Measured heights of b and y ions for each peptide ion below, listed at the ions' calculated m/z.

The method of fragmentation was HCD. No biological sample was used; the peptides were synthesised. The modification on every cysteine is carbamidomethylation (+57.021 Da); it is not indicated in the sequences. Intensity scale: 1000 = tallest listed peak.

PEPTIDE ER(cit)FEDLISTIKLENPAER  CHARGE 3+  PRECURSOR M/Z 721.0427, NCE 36
[175.119, 380] [y1] [287.135, 60] [b2] [472.251, 1000] [y4] [478.762, 210] [y8++] [535.304, 90] [y9++]
[586.294, 410] [y5] [629.344, 500] [y11++] [685.886, 250] [y12++] [715.337, 530] [y6] [799.941, 430] [y14++]
[828.421, 970] [y7] [864.462, 70] [y15++] [937.997, 110] [y16++] [956.516, 860] [y8] [1069.600, 220] [y9]
[1170.648, 120] [y10] [1257.680, 700] [y11]

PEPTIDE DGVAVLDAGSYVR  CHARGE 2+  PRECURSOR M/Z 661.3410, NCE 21
[173.056, 20] [b2] [175.119, 60] [y1] [272.124, 420] [b3] [274.187, 40] [y2] [343.161, 550] [b4]
[437.251, 50] [y3] [440.730, 20] [y8++] [442.230, 550] [b5] [490.264, 20] [y9++] [524.283, 80] [y4]
[525.783, 110] [y10++] [555.314, 230] [b6] [575.317, 30] [y11++] [581.304, 290] [y5] [652.341, 290] [y6]
[670.341, 70] [b7] [741.378, 90] [b8] [767.368, 600] [y7] [798.399, 40] [b9] [880.452, 1000] [y8]
[885.431, 20] [b10] [979.521, 340] [y9] [1050.558, 390] [y10] [1147.563, 20] [b12]

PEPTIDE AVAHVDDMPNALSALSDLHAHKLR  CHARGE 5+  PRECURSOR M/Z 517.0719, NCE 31
[171.113, 50] [b2] [175.119, 110] [y1] [288.203, 60] [y2] [354.669, 20] [b7++] [359.537, 20] [y9+++]
[379.209, 50] [b4] [381.230, 120] [y6++] [397.232, 30] [y10+++] [416.298, 60] [y3] [420.189, 30] [b8++]
[420.911, 10] [y11+++] [437.772, 200] [y7++] [449.921, 10] [y12+++] [468.716, 100] [b9++] [478.277, 50] [b5]
[495.286, 100] [y8++] [511.295, 10] [y14+++] [525.737, 190] [b10++] [538.802, 580] [y9++] [553.357, 140] [y4]
[561.256, 170] [b11++] [581.660, 60] [y16+++] [593.304, 30] [b6] [595.344, 460] [y10++] [624.394, 200] [y5]
[630.862, 320] [y11++] [661.314, 20] [b13++] [674.378, 1000] [y12++] [708.331, 290] [b7] [730.920, 110] [y13++]
[761.453, 120] [y6] [766.439, 50] [y14++] [823.460, 30] [y15++] [839.372, 470] [b8] [874.537, 40] [y7]
[989.564, 30] [y8] [1050.467, 40] [b10] [1076.596, 60] [y9] [1121.504, 20] [b11] [1189.680, 10] [y10]

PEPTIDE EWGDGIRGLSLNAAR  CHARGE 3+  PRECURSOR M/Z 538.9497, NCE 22
[216.122, 10] [y4++] [246.156, 30] [y2] [272.664, 50] [y5++] [316.129, 40] [b2] [316.180, 70] [y6++]
[317.193, 60] [y3] [431.236, 280] [y4] [479.283, 170] [y9++] [535.825, 60] [y10++] [544.320, 110] [y5]
[564.336, 290] [y11++] [621.849, 150] [y12++] [631.352, 280] [y6] [650.360, 1000] [y13++] [743.400, 30] [y14++]
[801.458, 30] [y8]

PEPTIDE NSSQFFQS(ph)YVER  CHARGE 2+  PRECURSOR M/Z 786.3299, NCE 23
[175.119, 250] [y1] [202.082, 520] [b2] [289.114, 90] [b3] [304.162, 370] [y2] [403.230, 230] [y3]
[417.173, 270] [b4] [564.241, 400] [b5] [566.293, 210] [y4] [578.247, 50] [y8++] [642.276, 160] [y9++]
[685.792, 620] [y10++] [711.310, 240] [b6] [729.308, 280] [y11++] [733.292, 470] [y5] [839.368, 130] [b7]
[861.350, 310] [y6] [1008.419, 890] [y7] [1155.487, 1000] [y8] [1268.498, 90] [b10] [1283.546, 70] [y9]
[1370.578, 160] [y10]

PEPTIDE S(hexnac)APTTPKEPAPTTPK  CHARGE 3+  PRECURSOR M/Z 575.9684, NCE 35
[147.113, 120] [y1] [244.166, 1000] [y2] [272.160, 40] [y5++] [345.213, 140] [y3] [356.205, 30] [y7++]
[446.261, 10] [y4] [484.774, 40] [y9++] [533.301, 150] [y10++] [543.314, 300] [y5] [583.824, 180] [y11++]
[614.351, 30] [y6] [634.348, 40] [y12++] [682.875, 830] [y13++] [711.404, 500] [y7] [718.393, 50] [y14++]
[840.446, 140] [y8] [968.541, 80] [y9] [1065.594, 830] [y10] [1166.642, 90] [y11] [1267.689, 70] [y12]
[1280.637, 40] [b11] [1364.742, 50] [y13]

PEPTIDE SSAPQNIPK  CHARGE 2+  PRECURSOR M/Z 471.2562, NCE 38
[147.113, 229] [y1] [175.071, 333] [b2] [244.166, 1000] [y2] [246.108, 10] [b3] [348.706, 865] [y6++]
[357.250, 83] [y3] [471.293, 167] [y4] [599.351, 188] [y5] [696.404, 458] [y6] [767.441, 62] [y7]

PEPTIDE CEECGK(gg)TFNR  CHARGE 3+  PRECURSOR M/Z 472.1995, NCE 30
[175.119, 140] [y1] [269.143, 40] [y4++] [289.162, 170] [y2] [290.081, 170] [b2] [390.212, 60] [y5++]
[418.722, 30] [y6++] [419.123, 150] [b3] [436.230, 480] [y3] [498.738, 60] [y7++] [537.278, 1000] [y4]
[579.154, 60] [b4] [636.175, 60] [b5] [779.416, 50] [y5] [836.437, 70] [y6]

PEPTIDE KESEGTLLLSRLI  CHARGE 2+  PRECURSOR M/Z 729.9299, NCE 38
[245.186, 93] [y2] [258.145, 372] [b2] [345.177, 116] [b3] [401.287, 140] [y3] [474.219, 70] [b4]
[488.319, 488] [y4] [601.403, 605] [y5] [607.841, 93] [b11++] [632.289, 47] [b6] [664.383, 47] [b12++]
[714.487, 628] [y6] [745.373, 70] [b7] [827.571, 442] [y7] [858.457, 70] [b8] [928.619, 233] [y8]
[985.640, 814] [y9] [1114.683, 279] [y10] [1201.715, 1000] [y11] [1330.758, 233] [y12]

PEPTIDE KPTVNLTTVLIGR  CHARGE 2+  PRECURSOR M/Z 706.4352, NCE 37
[175.119, 190] [y1] [226.155, 530] [b2] [232.140, 130] [y2] [327.203, 60] [b3] [345.224, 110] [y3]
[426.271, 60] [b4] [428.250, 30] [b8++] [458.309, 140] [y4] [540.314, 30] [b5] [557.377, 90] [y5]
[642.388, 130] [y12++] [653.398, 30] [b6] [658.425, 250] [y6] [754.446, 20] [b7] [759.472, 680] [y7]
[855.493, 30] [b8] [872.556, 380] [y8] [954.562, 30] [b9] [986.599, 1000] [y9] [1067.646, 40] [b10]
[1085.668, 540] [y10] [1186.715, 660] [y11] [1283.768, 830] [y12]